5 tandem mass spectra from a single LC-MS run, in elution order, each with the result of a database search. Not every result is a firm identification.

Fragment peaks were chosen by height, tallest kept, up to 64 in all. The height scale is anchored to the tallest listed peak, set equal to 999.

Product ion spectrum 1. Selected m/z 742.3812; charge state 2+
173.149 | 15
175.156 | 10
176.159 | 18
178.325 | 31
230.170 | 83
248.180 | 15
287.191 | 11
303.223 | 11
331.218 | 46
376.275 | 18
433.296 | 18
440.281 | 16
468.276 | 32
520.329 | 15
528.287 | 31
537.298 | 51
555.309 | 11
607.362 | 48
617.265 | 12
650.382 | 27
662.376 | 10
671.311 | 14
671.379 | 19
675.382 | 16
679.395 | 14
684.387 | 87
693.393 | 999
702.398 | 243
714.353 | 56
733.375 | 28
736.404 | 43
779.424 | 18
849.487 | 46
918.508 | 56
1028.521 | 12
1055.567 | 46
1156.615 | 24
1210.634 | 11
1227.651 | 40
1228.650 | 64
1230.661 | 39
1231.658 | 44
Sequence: [TMT6plex]-THS[Phospho]IESSGK[TMT6plex], probability 99%
Chemical formula: C54[13C]8H105N14[15N]2O23P
Calculated monoisotopic mass: 1482.7485 Da
Taxon: Mus musculus
Precursor neutral mass: 1482.748 Da
Assignments:
173.149 | 15 = unassigned
175.156 | 10 = unassigned
176.159 | 18 = unassigned
178.325 | 31 = unassigned
230.170 | 83 = whole tag
248.180 | 15 = unassigned
287.191 | 11 = unassigned
303.223 | 11 = a_1
331.218 | 46 = b_1
376.275 | 18 = y_1
433.296 | 18 = y_2
440.281 | 16 = a_2
468.276 | 32 = b_2
520.329 | 15 = y_3
528.287 | 31 = y_8-H3PO4²⁺
537.298 | 51 = b_3-H3PO4
555.309 | 11 = unassigned
607.362 | 48 = y_4
617.265 | 12 = b_3-H2O
650.382 | 27 = b_4-H3PO4
662.376 | 10 = unassigned
671.311 | 14 = unassigned
671.379 | 19 = unassigned
675.382 | 16 = unassigned
679.395 | 14 = unassigned
684.387 | 87 = unassigned
693.393 | 999 = precursor-H3PO4²⁺
702.398 | 243 = unassigned
714.353 | 56 = unassigned
733.375 | 28 = precursor-H2O²⁺
736.404 | 43 = y_5
779.424 | 18 = b_5-H3PO4
849.487 | 46 = y_6
918.508 | 56 = y_7-H3PO4
1028.521 | 12 = unassigned
1055.567 | 46 = y_8-H3PO4
1156.615 | 24 = unassigned
1210.634 | 11 = unassigned
1227.651 | 40 = unassigned
1228.650 | 64 = unassigned
1230.661 | 39 = unassigned
1231.658 | 44 = unassigned

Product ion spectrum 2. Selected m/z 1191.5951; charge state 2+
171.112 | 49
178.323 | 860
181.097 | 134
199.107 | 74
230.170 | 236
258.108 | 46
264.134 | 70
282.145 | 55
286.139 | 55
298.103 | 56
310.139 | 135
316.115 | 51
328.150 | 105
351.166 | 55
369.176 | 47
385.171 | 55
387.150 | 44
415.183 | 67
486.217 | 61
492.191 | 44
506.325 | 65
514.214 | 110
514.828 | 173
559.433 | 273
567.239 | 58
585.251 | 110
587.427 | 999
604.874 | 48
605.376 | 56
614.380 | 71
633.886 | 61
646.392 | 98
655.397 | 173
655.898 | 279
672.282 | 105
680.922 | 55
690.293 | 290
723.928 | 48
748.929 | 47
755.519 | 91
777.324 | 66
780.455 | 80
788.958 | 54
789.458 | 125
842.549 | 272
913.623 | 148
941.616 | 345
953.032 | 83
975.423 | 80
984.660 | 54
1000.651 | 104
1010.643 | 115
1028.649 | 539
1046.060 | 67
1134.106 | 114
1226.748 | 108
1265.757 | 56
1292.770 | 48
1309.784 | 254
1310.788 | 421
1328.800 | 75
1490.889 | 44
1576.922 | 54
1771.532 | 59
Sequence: [TMT6plex]-K[TMT6plex]PASVSPTT[Phospho]PTSPTEGEAS, probability 95%
Chemical formula: C93[13C]8H167N22[15N]2O39P
Calculated monoisotopic mass: 2381.1769 Da
Taxon: Mus musculus
Precursor neutral mass: 2381.176 Da
Assignments:
171.112 | 49 = internal-PT-CO
178.323 | 860 = unassigned
181.097 | 134 = internal-PT-H2O
199.107 | 74 = internal-PT
230.170 | 236 = whole tag
258.108 | 46 = internal-GEA
264.134 | 70 = unassigned
282.145 | 55 = unassigned
286.139 | 55 = internal-SPT
298.103 | 56 = internal-EGE-H2O
310.139 | 135 = internal-PTE-H2O
316.115 | 51 = internal-EGE
328.150 | 105 = internal-PTE
351.166 | 55 = unassigned
369.176 | 47 = unassigned
385.171 | 55 = internal-PTEG
387.150 | 44 = internal-EGEA
415.183 | 67 = internal-SPTE
486.217 | 61 = unassigned
492.191 | 44 = y_5
506.325 | 65 = unassigned
514.214 | 110 = internal-PTEGE
514.828 | 173 = unassigned
559.433 | 273 = a_1
567.239 | 58 = unassigned
585.251 | 110 = internal-PTEGEA
587.427 | 999 = b_1
604.874 | 48 = unassigned
605.376 | 56 = unassigned
614.380 | 71 = unassigned
633.886 | 61 = unassigned
646.392 | 98 = unassigned
655.397 | 173 = b_9-H3PO4²⁺
655.898 | 279 = unassigned
672.282 | 105 = y_7-H2O
680.922 | 55 = unassigned
690.293 | 290 = y_7
723.928 | 48 = unassigned
748.929 | 47 = unassigned
755.519 | 91 = b_3
777.324 | 66 = y_8
780.455 | 80 = unassigned
788.958 | 54 = unassigned
789.458 | 125 = unassigned
842.549 | 272 = b_4
913.623 | 148 = a_5
941.616 | 345 = b_5
953.032 | 83 = unassigned
975.423 | 80 = y_10
984.660 | 54 = unassigned
1000.651 | 104 = a_6
1010.643 | 115 = b_6-H2O
1028.649 | 539 = b_6
1046.060 | 67 = unassigned
1134.106 | 114 = unassigned
1226.748 | 108 = b_8
1265.757 | 56 = unassigned
1292.770 | 48 = unassigned
1309.784 | 254 = b_9-H3PO4
1310.788 | 421 = unassigned
1328.800 | 75 = unassigned
1490.889 | 44 = unassigned
1576.922 | 54 = unassigned
1771.532 | 59 = unassigned

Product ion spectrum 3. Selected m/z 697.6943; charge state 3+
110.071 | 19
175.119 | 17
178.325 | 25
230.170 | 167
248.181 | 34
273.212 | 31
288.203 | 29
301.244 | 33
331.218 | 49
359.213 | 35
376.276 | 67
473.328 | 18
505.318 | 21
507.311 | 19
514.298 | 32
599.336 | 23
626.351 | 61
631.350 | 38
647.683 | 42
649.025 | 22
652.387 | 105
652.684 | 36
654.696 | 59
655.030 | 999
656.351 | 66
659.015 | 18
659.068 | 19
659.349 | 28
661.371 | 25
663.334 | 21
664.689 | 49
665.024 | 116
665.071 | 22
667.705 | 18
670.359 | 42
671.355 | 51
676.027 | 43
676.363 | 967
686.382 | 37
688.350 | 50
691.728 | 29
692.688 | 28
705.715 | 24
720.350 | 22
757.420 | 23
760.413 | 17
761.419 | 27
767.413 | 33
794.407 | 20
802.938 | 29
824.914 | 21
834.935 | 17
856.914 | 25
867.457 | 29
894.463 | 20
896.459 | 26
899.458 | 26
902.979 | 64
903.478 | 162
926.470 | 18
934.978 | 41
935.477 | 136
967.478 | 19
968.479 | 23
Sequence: [TMT6plex]-EM[Oxidation]ANM[Oxidation]K[TMT6plex]EDFEK[TMT6plex], probability 90%
Chemical formula: C81[13C]12H150N17[15N]3O29S2
Calculated monoisotopic mass: 2090.0633 Da
Taxon: Mus musculus
Precursor neutral mass: 2090.061 Da
Assignments:
110.071 | 19 = unassigned
175.119 | 17 = unassigned
178.325 | 25 = unassigned
230.170 | 167 = whole tag
248.181 | 34 = unassigned
273.212 | 31 = unassigned
288.203 | 29 = unassigned
301.244 | 33 = unassigned
331.218 | 49 = a_1
359.213 | 35 = b_1
376.276 | 67 = y_1
473.328 | 18 = unassigned
505.318 | 21 = y_2
507.311 | 19 = unassigned
514.298 | 32 = unassigned
599.336 | 23 = unassigned
626.351 | 61 = unassigned
631.350 | 38 = unassigned
647.683 | 42 = unassigned
649.025 | 22 = unassigned
652.387 | 105 = y_3
652.684 | 36 = unassigned
654.696 | 59 = unassigned
655.030 | 999 = unassigned
656.351 | 66 = unassigned
659.015 | 18 = unassigned
659.068 | 19 = unassigned
659.349 | 28 = unassigned
661.371 | 25 = unassigned
663.334 | 21 = unassigned
664.689 | 49 = unassigned
665.024 | 116 = unassigned
665.071 | 22 = unassigned
667.705 | 18 = unassigned
670.359 | 42 = unassigned
671.355 | 51 = unassigned
676.027 | 43 = unassigned
676.363 | 967 = precursor-CH4SO³⁺
686.382 | 37 = unassigned
688.350 | 50 = unassigned
691.728 | 29 = unassigned
692.688 | 28 = unassigned
705.715 | 24 = unassigned
720.350 | 22 = b_8²⁺
757.420 | 23 = unassigned
760.413 | 17 = unassigned
761.419 | 27 = unassigned
767.413 | 33 = y_4
794.407 | 20 = unassigned
802.938 | 29 = unassigned
824.914 | 21 = unassigned
834.935 | 17 = unassigned
856.914 | 25 = unassigned
867.457 | 29 = unassigned
894.463 | 20 = unassigned
896.459 | 26 = y_5
899.458 | 26 = unassigned
902.979 | 64 = unassigned
903.478 | 162 = unassigned
926.470 | 18 = unassigned
934.978 | 41 = unassigned
935.477 | 136 = unassigned
967.478 | 19 = unassigned
968.479 | 23 = unassigned

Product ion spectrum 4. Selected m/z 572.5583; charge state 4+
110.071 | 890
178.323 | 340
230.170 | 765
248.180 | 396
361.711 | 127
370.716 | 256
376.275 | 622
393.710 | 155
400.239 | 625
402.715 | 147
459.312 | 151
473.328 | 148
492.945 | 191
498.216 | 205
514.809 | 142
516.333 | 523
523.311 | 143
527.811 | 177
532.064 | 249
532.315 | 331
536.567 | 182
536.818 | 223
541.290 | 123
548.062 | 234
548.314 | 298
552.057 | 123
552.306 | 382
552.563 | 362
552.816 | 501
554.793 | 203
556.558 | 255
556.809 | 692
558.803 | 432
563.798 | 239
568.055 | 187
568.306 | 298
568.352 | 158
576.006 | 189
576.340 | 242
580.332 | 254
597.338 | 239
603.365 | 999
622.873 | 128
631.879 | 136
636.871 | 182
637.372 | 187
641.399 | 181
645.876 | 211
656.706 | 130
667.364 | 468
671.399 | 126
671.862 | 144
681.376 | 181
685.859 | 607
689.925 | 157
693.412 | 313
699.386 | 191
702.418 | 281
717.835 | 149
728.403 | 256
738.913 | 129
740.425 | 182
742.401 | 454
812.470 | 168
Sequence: [TMT6plex]-TS[Phospho]PSK[TMT6plex]SPFLHSGM[Oxidation]K[TMT6plex], probability 60% / [TMT6plex]-T[Phospho]SPSK[TMT6plex]SPFLHSGM[Oxidation]K[TMT6plex], probability 35%
These differ only in where the modification sits.
Taxon: Mus musculus
Precursor neutral mass: 2286.204 Da
Assignments (first sequence):
110.071 | 890 = imm H
178.323 | 340 = unassigned
230.170 | 765 = whole tag
248.180 | 396 = unassigned
361.711 | 127 = unassigned
370.716 | 256 = y_5-CH4SO²⁺
376.275 | 622 = y_1
393.710 | 155 = y_5-H2O²⁺
400.239 | 625 = b_2-H3PO4
402.715 | 147 = y_5²⁺
459.312 | 151 = y_2-CH4SO
473.328 | 148 = unassigned
492.945 | 191 = unassigned
498.216 | 205 = b_2
514.809 | 142 = b_6-H3PO4²⁺
516.333 | 523 = y_3-CH4SO
523.311 | 143 = y_2
527.811 | 177 = unassigned
532.064 | 249 = unassigned
532.315 | 331 = unassigned
536.567 | 182 = unassigned
536.818 | 223 = unassigned
541.290 | 123 = unassigned
548.062 | 234 = precursor-H3PO4⁴⁺
548.314 | 298 = precursor-H3PO4⁴⁺+i
552.057 | 123 = unassigned
552.306 | 382 = unassigned
552.563 | 362 = unassigned
552.816 | 501 = unassigned
554.793 | 203 = b_6-H2O²⁺
556.558 | 255 = precursor-CH4SO⁴⁺
556.809 | 692 = unassigned
558.803 | 432 = unassigned
563.798 | 239 = b_6²⁺
568.055 | 187 = precursor-H2O⁴⁺
568.306 | 298 = precursor-NH3⁴⁺
568.352 | 158 = unassigned
576.006 | 189 = unassigned
576.340 | 242 = unassigned
580.332 | 254 = y_3
597.338 | 239 = y_12³⁺
603.365 | 999 = y_4-CH4SO
622.873 | 128 = unassigned
631.879 | 136 = unassigned
636.871 | 182 = b_8-H3PO4²⁺
637.372 | 187 = b_8-H3PO4²⁺+i
641.399 | 181 = unassigned
645.876 | 211 = unassigned
656.706 | 130 = unassigned
667.364 | 468 = y_4
671.399 | 126 = unassigned
671.862 | 144 = unassigned
681.376 | 181 = unassigned
685.859 | 607 = b_8²⁺
689.925 | 157 = unassigned
693.412 | 313 = b_9-H3PO4²⁺
699.386 | 191 = unassigned
702.418 | 281 = unassigned
717.835 | 149 = unassigned
728.403 | 256 = unassigned
738.913 | 129 = unassigned
740.425 | 182 = y_5-CH4SO
742.401 | 454 = b_9²⁺
812.470 | 168 = unassigned

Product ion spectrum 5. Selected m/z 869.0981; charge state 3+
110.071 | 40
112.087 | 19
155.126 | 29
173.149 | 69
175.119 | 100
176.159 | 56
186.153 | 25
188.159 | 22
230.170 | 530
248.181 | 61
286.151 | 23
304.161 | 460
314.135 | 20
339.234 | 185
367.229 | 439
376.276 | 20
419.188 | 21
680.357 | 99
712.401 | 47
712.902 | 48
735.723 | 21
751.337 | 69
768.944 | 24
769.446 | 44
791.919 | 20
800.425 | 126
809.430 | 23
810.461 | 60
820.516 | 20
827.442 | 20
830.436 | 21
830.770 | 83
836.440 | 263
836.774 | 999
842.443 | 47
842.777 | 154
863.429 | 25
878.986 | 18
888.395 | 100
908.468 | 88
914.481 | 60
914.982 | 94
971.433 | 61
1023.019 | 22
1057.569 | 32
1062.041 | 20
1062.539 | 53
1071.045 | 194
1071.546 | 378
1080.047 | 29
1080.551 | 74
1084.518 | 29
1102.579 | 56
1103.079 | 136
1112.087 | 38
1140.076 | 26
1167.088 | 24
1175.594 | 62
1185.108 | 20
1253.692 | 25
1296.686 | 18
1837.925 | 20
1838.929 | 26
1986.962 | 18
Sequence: [TMT6plex]-HPTDLDASK[TMT6plex]IT[Phospho]HGQFDER, probability 99%
Chemical formula: C104[13C]8H176N29[15N]2O38P
Calculated monoisotopic mass: 2604.2739 Da
Taxon: Mus musculus
Precursor neutral mass: 2604.272 Da
Assignments:
110.071 | 40 = imm H
112.087 | 19 = imm R-NH3
155.126 | 29 = unassigned
173.149 | 69 = unassigned
175.119 | 100 = y_1
176.159 | 56 = unassigned
186.153 | 25 = unassigned
188.159 | 22 = unassigned
230.170 | 530 = whole tag
248.181 | 61 = unassigned
286.151 | 23 = y_2-H2O
304.161 | 460 = y_2
314.135 | 20 = internal-PTD
339.234 | 185 = a_1
367.229 | 439 = b_1
376.276 | 20 = unassigned
419.188 | 21 = y_3
680.357 | 99 = b_4
712.401 | 47 = b_9²⁺
712.902 | 48 = b_9²⁺+i
735.723 | 21 = unassigned
751.337 | 69 = y_6
768.944 | 24 = b_10²⁺
769.446 | 44 = b_10²⁺+i
791.919 | 20 = unassigned
800.425 | 126 = y_12-H3PO4²⁺
809.430 | 23 = unassigned
810.461 | 60 = b_11-H3PO4²⁺
820.516 | 20 = unassigned
827.442 | 20 = unassigned
830.436 | 21 = unassigned
830.770 | 83 = unassigned
836.440 | 263 = precursor-H3PO4³⁺
836.774 | 999 = unassigned
842.443 | 47 = unassigned
842.777 | 154 = unassigned
863.429 | 25 = precursor-NH3³⁺
878.986 | 18 = b_12-H3PO4²⁺
888.395 | 100 = y_7
908.468 | 88 = b_6
914.481 | 60 = y_14-H3PO4²⁺
914.982 | 94 = y_14-H3PO4²⁺+i
971.433 | 61 = y_8-H3PO4
1023.019 | 22 = unassigned
1057.569 | 32 = unassigned
1062.041 | 20 = unassigned
1062.539 | 53 = unassigned
1071.045 | 194 = y_17-H3PO4²⁺
1071.546 | 378 = y_17-H3PO4²⁺+i
1080.047 | 29 = unassigned
1080.551 | 74 = unassigned
1084.518 | 29 = y_9-H3PO4
1102.579 | 56 = b_16-H3PO4²⁺
1103.079 | 136 = b_16-H3PO4²⁺+i
1112.087 | 38 = unassigned
1140.076 | 26 = unassigned
1167.088 | 24 = unassigned
1175.594 | 62 = unassigned
1185.108 | 20 = unassigned
1253.692 | 25 = unassigned
1296.686 | 18 = unassigned
1837.925 | 20 = b_12-NH3
1838.929 | 26 = b_12-NH3+i
1986.962 | 18 = unassigned

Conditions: Sample origin: Mus musculus. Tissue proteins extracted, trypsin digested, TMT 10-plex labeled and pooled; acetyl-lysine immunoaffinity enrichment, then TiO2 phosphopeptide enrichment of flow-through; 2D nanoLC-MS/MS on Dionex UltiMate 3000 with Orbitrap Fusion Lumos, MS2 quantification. Sample conditions: strain: C57BL/6J; material: quadriceps muscle; extract: TiO2 phosphopeptide enrichment (acetyl-lysine flow-through); sex: female; mixed groups: young, aged, aged + Corylin, pooled reference. The enzyme used for digestion was trypsin. The mass spectrometer used for acquisition was Orbitrap Fusion Lumos.